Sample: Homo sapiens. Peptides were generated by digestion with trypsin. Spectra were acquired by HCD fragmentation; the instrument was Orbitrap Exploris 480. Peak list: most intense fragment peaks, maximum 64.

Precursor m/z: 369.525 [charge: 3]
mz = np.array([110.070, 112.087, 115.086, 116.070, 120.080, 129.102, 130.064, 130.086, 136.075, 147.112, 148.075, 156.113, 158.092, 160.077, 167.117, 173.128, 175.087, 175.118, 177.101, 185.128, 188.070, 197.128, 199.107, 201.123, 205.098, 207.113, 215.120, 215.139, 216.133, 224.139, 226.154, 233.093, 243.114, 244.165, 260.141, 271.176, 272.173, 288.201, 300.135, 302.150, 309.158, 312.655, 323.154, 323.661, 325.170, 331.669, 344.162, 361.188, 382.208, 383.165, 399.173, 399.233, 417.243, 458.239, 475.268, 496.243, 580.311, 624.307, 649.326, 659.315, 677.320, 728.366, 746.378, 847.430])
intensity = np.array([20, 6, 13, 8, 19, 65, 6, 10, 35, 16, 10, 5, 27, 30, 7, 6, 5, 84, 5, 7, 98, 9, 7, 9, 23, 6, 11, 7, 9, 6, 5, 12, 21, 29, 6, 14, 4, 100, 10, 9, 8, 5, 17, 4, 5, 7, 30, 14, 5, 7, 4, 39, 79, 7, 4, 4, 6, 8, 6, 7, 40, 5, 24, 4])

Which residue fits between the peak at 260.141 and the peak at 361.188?
A residue mass of 101.048, that of threonine (T), matches the observed gap of 101.047.

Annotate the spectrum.
R-NH3 immonium at 112.087 | Y immonium at 136.075 | y1-NH3+ at 158.092 | y1+ at 175.118 | internal TP at 199.107 | internal MT-CO at 205.098 | internal MT at 233.093 | b2-NH3+ at 243.114 | b2+ at 260.141 | y2-NH3+ at 271.176 | y2+ at 288.201 | y5++ at 325.170 | b3-NH3+ at 344.162 | b3+ at 361.188 | y3-H2O+ at 399.233 | y3+ at 417.243 | b4+ at 458.239 | y4+ at 580.311 | y5+ at 649.326 | y6-H2O+ at 728.366 | y6+ at 746.378 | y7+ at 847.430

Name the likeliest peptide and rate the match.
KMTPS[-18.0106]YEIR
Confidence: strong, 85%
Other candidates: nothing close

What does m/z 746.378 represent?
The peak at m/z 746.378 is the ion y6+, which here means the last 6 residues (PSYEIR), charge 1+.

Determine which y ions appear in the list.
y1, y2, y3, y4, y5, y6 and y7.